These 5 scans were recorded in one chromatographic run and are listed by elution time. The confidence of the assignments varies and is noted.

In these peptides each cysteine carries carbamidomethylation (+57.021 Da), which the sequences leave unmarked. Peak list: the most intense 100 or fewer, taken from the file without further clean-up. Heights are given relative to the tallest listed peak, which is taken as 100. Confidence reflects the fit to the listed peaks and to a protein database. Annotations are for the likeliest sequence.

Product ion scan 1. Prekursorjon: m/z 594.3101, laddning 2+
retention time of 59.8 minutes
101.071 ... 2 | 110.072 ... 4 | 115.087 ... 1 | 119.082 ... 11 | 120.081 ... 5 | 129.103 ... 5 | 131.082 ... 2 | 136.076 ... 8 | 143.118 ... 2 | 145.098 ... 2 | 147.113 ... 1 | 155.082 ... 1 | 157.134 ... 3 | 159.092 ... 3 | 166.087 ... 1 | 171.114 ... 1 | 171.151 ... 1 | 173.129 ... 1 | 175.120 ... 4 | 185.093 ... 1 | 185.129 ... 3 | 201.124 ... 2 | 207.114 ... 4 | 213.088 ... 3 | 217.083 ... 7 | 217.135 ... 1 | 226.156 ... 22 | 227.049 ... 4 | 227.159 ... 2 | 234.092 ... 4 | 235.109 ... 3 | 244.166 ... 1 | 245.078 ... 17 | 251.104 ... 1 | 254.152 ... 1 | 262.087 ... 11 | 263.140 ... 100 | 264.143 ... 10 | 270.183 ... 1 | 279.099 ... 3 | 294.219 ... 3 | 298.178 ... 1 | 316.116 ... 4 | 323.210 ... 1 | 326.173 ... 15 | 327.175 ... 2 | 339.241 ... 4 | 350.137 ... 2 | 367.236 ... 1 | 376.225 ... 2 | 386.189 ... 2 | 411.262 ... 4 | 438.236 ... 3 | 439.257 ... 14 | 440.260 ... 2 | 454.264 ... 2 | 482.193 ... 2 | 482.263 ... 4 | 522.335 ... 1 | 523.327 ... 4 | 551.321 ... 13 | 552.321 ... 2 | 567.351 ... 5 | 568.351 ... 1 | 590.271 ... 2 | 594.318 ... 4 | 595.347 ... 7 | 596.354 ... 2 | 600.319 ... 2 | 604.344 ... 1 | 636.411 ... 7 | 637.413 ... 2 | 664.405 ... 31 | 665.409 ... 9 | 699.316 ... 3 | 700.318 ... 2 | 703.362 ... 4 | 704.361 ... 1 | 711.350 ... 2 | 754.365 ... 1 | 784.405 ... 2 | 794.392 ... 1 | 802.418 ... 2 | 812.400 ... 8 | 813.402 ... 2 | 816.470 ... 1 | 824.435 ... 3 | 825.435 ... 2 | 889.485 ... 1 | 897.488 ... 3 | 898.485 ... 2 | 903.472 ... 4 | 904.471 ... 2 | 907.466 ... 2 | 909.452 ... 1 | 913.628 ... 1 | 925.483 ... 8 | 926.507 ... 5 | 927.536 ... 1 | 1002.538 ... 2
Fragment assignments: 166.087 -> y1 +F; 263.140 -> y2 +P; 376.225 -> y3 +L; 262.087 -> b2 +TC; 699.316 -> b6; 812.400 -> b7 +I; 925.483 -> b8 +L; 794.392 -> b7-H2O; 907.466 -> b8-H2O; 234.092 -> a2; 784.405 -> a7; 897.488 -> a8; 323.210 -> internal PKP; 326.173 -> internal PDI; 386.189 -> internal CPK; 438.236 -> internal PKPD; 439.257 -> internal PDIL; 454.264 -> internal KPDI; 551.321 -> internal PKPDI; 664.405 -> internal PKPDIL; 120.081 -> imm F; 264.143 -> y2 isotope; 327.175 -> internal PDI isotope; 440.260 -> internal PDIL isotope; 552.321 -> internal PKPDI isotope; 665.409 -> internal PKPDIL isotope; 700.318 -> b6 isotope; 813.402 -> b7 isotope; 898.485 -> a8 isotope
Proposed peptide: TCPKPDILPF
Est. probability: 99%
Modifications: only the fixed ones
Error: +0.0 ppm
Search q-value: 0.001
From protein: Beta-2-glycoprotein 1 (APOH, A0A6J2FP10)
Order taken from the database: T1-C2, P3-D6

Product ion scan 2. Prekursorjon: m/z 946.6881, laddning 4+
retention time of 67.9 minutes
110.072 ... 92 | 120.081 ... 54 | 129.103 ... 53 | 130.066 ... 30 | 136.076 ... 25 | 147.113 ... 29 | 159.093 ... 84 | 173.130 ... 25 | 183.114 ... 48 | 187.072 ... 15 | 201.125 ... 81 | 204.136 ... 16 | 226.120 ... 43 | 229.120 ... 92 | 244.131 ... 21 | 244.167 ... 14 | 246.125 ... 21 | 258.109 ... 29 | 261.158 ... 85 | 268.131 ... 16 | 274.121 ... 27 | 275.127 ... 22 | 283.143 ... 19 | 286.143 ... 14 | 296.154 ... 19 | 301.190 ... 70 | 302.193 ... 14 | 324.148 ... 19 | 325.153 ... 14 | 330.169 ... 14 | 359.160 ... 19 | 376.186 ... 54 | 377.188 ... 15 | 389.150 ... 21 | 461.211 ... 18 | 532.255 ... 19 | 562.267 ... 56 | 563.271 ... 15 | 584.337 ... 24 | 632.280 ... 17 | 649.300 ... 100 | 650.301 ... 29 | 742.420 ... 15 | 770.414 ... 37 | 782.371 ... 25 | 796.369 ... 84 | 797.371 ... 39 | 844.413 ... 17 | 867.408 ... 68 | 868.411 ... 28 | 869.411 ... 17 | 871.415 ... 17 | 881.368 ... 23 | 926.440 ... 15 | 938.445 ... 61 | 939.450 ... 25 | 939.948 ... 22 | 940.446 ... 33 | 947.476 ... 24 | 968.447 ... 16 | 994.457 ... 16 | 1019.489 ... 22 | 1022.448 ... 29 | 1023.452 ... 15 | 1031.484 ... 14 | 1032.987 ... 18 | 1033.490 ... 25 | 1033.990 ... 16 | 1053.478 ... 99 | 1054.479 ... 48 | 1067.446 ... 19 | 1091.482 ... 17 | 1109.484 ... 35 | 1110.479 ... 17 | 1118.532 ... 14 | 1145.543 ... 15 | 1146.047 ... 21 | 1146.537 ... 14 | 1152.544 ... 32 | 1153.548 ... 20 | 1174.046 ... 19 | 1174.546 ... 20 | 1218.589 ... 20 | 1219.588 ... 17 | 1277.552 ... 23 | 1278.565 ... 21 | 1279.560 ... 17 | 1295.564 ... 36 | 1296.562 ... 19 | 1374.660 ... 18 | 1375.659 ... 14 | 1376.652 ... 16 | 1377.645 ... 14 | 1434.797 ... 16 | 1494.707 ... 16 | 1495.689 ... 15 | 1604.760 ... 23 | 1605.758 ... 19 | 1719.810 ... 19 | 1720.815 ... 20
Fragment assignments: 147.113 -> y1 +K; 261.158 -> y2 +N; 376.186 -> y3 +D; 562.267 -> y4 +W; 649.300 -> y5 +S; 796.369 -> y6 +F; 867.408 -> y7 +A; 938.445 -> y8 +A; 1053.478 -> y9 +D; 1152.544 -> y10 +V; 1494.707 -> y14; 1719.810 -> y16 +PQ; 229.120 -> b2 +LD; 330.169 -> b3 +T; 1022.448 -> b9; 1109.484 -> b10 +S; 1295.564 -> b11 +W; 1604.760 -> b14 +PIV; 871.415 -> b15++ +H; 1032.987 -> b17++ +HW; 1145.543 -> b19++ +PQ; 1174.046 -> b20++ +G; 129.103 -> y1-H2O; 244.131 -> y2-NH3; 359.160 -> y3-NH3; 632.280 -> y5-NH3; 461.211 -> y8-NH3++; 1277.552 -> b11-H2O; 201.125 -> a2; 187.072 -> internal DA; 226.120 -> internal PQ; 246.125 -> internal SW-CO; 258.109 -> internal DAA; 268.131 -> internal PST-H2O; 274.121 -> internal SW; 275.127 -> internal HH; 283.143 -> internal PQG; 286.143 -> internal PST; 296.154 -> internal WH-CO; 324.148 -> internal WH; 377.188 -> internal AAFS; 389.150 -> internal SWD; 584.337 -> internal PIVHH; 770.414 -> internal PIVHHW; 110.072 -> imm H; 120.081 -> imm F; 159.093 -> imm W; 563.271 -> y4 isotope; 650.301 -> y5 isotope; 797.371 -> y6 isotope; 868.411 -> y7 isotope; 869.411 -> y7 2nd isotope; 939.450 -> y8 isotope; 1023.452 -> b9 isotope; 1033.490 -> b17++ isotope; 1033.990 -> b17++ 2nd isotope; 1054.479 -> y9 isotope; 1110.479 -> b10 isotope; 1146.047 -> b19++ isotope; 1153.548 -> y10 isotope; 1174.546 -> b20++ isotope; 1278.565 -> b11-H2O isotope; 1279.560 -> b11-H2O 2nd isotope; 1296.562 -> b11 isotope; 1605.758 -> b14 isotope; 1720.815 -> y16 isotope
Proposed peptide: LDTS[-18.0106]QDGWHSWPIVHHWPQGPSTVDAAFSWDNK
Est. probability: 40%
Close rivals: LDTSQD[-18.0106]GWHSWPIVHHWPQGPSTVDAAFSWDNK - 35%; LDTSQDGWHS[-18.0106]WPIVHHWPQGPSTVDAAFSWDNK - 5%
Same sequence; the site is what is uncertain.
From protein: Hemopexin (HPX, A0A6J2C3G1)

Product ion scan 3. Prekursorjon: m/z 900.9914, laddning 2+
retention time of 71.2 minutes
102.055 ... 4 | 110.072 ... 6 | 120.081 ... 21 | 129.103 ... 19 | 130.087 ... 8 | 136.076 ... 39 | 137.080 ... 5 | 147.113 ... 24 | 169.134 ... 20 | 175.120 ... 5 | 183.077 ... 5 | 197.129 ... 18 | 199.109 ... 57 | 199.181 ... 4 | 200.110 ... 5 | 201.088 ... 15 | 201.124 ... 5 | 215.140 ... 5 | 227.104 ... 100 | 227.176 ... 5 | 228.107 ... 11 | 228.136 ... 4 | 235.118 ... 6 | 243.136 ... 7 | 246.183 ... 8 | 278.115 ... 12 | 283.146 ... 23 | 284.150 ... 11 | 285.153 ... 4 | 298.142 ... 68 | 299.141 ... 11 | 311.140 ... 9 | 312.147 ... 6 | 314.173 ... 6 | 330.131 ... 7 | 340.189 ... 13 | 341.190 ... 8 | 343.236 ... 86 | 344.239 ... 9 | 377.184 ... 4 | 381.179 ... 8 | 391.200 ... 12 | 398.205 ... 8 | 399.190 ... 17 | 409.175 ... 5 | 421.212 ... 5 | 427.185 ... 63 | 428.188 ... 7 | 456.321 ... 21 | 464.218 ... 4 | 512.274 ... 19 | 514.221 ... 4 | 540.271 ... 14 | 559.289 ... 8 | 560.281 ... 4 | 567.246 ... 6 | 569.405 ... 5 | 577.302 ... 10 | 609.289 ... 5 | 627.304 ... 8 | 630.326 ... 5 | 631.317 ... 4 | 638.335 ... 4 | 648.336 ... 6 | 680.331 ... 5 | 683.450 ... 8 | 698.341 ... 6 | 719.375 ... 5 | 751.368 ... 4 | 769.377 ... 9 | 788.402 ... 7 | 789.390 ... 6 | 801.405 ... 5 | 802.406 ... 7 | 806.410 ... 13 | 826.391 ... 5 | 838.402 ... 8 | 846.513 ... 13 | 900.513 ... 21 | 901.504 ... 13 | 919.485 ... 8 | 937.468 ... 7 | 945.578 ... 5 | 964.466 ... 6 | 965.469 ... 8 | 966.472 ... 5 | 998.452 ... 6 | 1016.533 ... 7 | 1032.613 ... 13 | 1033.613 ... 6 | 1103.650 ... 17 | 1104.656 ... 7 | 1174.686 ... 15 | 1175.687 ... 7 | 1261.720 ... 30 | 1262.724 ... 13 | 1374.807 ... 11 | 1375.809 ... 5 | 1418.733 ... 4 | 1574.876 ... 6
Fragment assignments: 147.113 -> y1 +K; 246.183 -> y2 +V; 343.236 -> y3 +P; 456.321 -> y4 +L; 569.405 -> y5 +L; 683.450 -> y6 +N; 846.513 -> y7 +Y; 945.578 -> y8 +V; 1032.613 -> y9 +S; 1103.650 -> y10 +A; 1174.686 -> y11 +A; 1261.720 -> y12 +S; 1374.807 -> y13 +L; 1574.876 -> y15 +AE; 227.104 -> b2 +PE; 298.142 -> b3 +A; 427.185 -> b4 +E; 540.271 -> b5 +L; 627.304 -> b6 +S; 698.341 -> b7 +A; 769.377 -> b8 +A; 129.103 -> y1-H2O; 130.087 -> y1-NH3; 409.175 -> b4-H2O; 609.289 -> b6-H2O; 680.331 -> b7-H2O; 751.368 -> b8-H2O; 838.402 -> b9-H2O; 937.468 -> b10-H2O; 199.109 -> a2; 399.190 -> a4; 512.274 -> a5; 169.134 -> internal PV-CO; 183.077 -> internal EA-H2O; 197.129 -> internal PV; 199.181 -> internal LL-CO; 201.088 -> internal EA; 201.124 -> internal LS; 215.140 -> internal EL-CO; 227.176 -> internal LL; 228.136 -> internal NL; 243.136 -> internal EL; 278.115 -> internal YN; 314.173 -> internal AEL; 330.131 -> internal EAE; 377.184 -> internal VYN; 391.200 -> internal YNL; 421.212 -> internal ASVY; 464.218 -> internal SVYN; 102.055 -> imm E; 136.076 -> imm Y; 137.080 -> imm Y isotope; 200.110 -> a2 isotope; 228.107 -> b2 isotope; 344.239 -> y3 isotope; 428.188 -> b4 isotope; 1033.613 -> y9 isotope; 1104.656 -> y10 isotope; 1175.687 -> y11 isotope; 1262.724 -> y12 isotope; 1375.809 -> y13 isotope
Proposed peptide: PEAELSAASVYNLLPVK
Est. probability: 99%
Modifications: none
Error: +0.7 ppm
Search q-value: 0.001
From protein: Alpha-2-macroglobulin (LOC113922167, A0A6J2D0A8)
Order taken from the database: P1-E2

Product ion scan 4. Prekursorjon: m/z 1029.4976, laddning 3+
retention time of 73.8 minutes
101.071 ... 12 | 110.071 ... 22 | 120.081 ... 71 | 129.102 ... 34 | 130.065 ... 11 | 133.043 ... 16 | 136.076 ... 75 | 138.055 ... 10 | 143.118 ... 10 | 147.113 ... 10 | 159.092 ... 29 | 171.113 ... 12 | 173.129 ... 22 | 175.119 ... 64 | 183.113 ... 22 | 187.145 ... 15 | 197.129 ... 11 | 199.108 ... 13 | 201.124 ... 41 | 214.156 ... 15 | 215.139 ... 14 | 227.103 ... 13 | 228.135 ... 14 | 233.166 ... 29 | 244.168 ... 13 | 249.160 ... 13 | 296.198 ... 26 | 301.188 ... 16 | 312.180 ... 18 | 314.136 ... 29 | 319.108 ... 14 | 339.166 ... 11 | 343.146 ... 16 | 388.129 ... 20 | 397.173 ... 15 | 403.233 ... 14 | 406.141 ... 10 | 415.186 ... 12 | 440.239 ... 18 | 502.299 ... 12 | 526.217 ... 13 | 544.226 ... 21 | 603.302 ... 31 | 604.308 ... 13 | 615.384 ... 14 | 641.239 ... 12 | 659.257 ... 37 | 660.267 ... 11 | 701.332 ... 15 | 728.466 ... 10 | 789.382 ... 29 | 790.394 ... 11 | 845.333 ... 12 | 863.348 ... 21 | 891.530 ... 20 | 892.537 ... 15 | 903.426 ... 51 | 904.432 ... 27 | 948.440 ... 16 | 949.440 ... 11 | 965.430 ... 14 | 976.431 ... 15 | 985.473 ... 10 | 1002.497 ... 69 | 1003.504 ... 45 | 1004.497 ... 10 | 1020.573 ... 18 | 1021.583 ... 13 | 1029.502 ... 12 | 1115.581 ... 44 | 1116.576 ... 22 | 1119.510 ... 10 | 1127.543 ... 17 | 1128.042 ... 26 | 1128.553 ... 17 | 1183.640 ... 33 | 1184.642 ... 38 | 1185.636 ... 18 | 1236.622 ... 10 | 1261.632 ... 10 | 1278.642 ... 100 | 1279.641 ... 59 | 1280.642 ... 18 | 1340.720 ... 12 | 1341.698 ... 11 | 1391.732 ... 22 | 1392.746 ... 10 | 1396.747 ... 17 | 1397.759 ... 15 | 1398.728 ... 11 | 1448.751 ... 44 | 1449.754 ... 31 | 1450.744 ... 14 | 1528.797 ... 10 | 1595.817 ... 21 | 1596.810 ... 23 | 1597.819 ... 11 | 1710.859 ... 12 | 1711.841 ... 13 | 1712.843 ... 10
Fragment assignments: 175.119 -> y1 +R; 403.233 -> y3 +LD; 502.299 -> y4 +V; 615.384 -> y5 +L; 728.466 -> y6 +I; 891.530 -> y7 +Y; 1020.573 -> y8 +E; 1183.640 -> y9 +Y; 1396.747 -> y12 +GGV; 1596.810 -> y14-H2O; 233.166 -> a2; 110.071 -> imm H; 120.081 -> imm F; 136.076 -> imm Y; 892.537 -> y7 isotope; 1021.583 -> y8 isotope; 1184.642 -> y9 isotope; 1185.636 -> y9 2nd isotope; 1397.759 -> y12 isotope; 1597.819 -> y14-H2O isotope
Proposed peptide: FIN[+0.9840]DYGTHYITSGSMGGVYEYILVLDR isolated at M+2
Est. probability: 50%
Close rivals: FINDYGTHYITSGSMGGVYEYILVLDR isolated at M+3 - 40%
A deamidated peptide is hard to tell from a heavier isotope of the unmodified one.
From protein: Complement component C8 alpha chain isoform X1 (C8A, A0A6J2BC92)

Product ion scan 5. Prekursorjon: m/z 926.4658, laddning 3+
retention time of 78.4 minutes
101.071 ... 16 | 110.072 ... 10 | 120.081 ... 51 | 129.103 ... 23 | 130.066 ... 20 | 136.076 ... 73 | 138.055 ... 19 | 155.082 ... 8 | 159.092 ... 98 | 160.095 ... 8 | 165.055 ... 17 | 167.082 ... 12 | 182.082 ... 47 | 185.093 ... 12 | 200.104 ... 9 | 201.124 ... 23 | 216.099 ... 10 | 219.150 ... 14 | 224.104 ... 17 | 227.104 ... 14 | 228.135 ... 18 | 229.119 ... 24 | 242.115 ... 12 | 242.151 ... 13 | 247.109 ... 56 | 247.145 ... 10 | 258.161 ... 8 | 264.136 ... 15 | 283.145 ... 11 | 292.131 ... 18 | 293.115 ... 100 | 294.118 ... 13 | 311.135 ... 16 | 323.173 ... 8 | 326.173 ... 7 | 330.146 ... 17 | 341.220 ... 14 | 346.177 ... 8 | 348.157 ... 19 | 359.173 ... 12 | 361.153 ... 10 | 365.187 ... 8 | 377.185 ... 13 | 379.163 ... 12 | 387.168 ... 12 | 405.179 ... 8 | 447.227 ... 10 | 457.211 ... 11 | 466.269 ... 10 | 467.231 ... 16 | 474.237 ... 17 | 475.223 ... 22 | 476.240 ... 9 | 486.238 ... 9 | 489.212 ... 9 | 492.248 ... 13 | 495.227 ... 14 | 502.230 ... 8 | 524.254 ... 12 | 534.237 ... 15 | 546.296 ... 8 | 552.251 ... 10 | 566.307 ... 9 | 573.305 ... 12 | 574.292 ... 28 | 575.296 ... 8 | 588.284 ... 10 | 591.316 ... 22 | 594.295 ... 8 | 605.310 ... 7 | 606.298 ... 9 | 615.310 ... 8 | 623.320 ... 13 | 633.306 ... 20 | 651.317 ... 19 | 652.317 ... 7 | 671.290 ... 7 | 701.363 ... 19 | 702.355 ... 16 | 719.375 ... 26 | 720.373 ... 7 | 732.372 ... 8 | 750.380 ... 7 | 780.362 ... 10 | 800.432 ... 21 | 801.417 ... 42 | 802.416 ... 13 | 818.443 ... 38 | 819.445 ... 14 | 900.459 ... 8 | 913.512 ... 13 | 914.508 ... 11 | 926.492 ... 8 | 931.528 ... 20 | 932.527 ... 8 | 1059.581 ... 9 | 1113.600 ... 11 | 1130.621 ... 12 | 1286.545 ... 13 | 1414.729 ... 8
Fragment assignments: 182.082 -> y1 +Y; 292.131 -> b2 +QY; 379.163 -> b3 +S; 492.248 -> b4 +L; 591.316 -> b5 +V; 719.375 -> b6 +Q; 818.443 -> b7 +V; 931.528 -> b8 +I; 1059.581 -> b9 +Q; 1130.621 -> b10 +A; 293.115 -> y2-H2O; 361.153 -> b3-H2O; 474.237 -> b4-H2O; 475.223 -> b4-NH3; 573.305 -> b5-H2O; 574.292 -> b5-NH3; 701.363 -> b6-H2O; 702.355 -> b6-NH3; 800.432 -> b7-H2O; 801.417 -> b7-NH3; 913.512 -> b8-H2O; 1113.600 -> b10-NH3; 1414.729 -> b13-H2O; 101.071 -> a1; 264.136 -> a2; 155.082 -> internal GP; 167.082 -> internal PS-H2O; 185.093 -> internal PS; 200.104 -> internal QA; 201.124 -> internal SL; 216.099 -> internal SQ; 219.150 -> internal FV-CO; 224.104 -> internal GPS-H2O; 228.135 -> internal VQ; 229.119 -> internal VE; 242.115 -> internal GPS; 242.151 -> internal IQ; 247.145 -> internal FV; 330.146 -> internal PSY-H2O; 341.220 -> internal LVQ; 348.157 -> internal PSY; 405.179 -> internal GPSY; 489.212 -> internal SSQW; 495.227 -> internal PSYF; 594.295 -> internal PSYFV; 120.081 -> imm F; 136.076 -> imm Y; 159.092 -> imm W; 160.095 -> imm W isotope; 294.118 -> y2-H2O isotope; 575.296 -> b5-NH3 isotope; 720.373 -> b6 isotope; 802.416 -> b7-NH3 isotope; 819.445 -> b7 isotope; 914.508 -> b8-H2O isotope; 932.527 -> b8 isotope
Proposed peptide: QYSLVQVIQASSQWVVGPSYFVEY
Est. probability: 90%
Modifications: none
Error: +0.3 ppm
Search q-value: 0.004
From protein: Fetuin-B (FETUB, A0A6J2CI66)
Order taken from the database: Q1-Y2, S11-E23

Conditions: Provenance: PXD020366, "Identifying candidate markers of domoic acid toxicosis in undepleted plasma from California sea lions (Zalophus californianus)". The biological material was derived from Zalophus californianus. Re-analysis of undepleted plasma from California sea lions with or without chronic domoic acid toxicosis, to find candidate protein markers of the disease. 31 plasma samples (14 with toxicosis, 17 without) were analysed in randomized order by label-free shotgun proteomics, with a pooled sample as technical replicate. Conditions of this sample: material: plasma, undepleted. Enzymatic digestion was performed using trypsin. MS instrument: Orbitrap Fusion Lumos.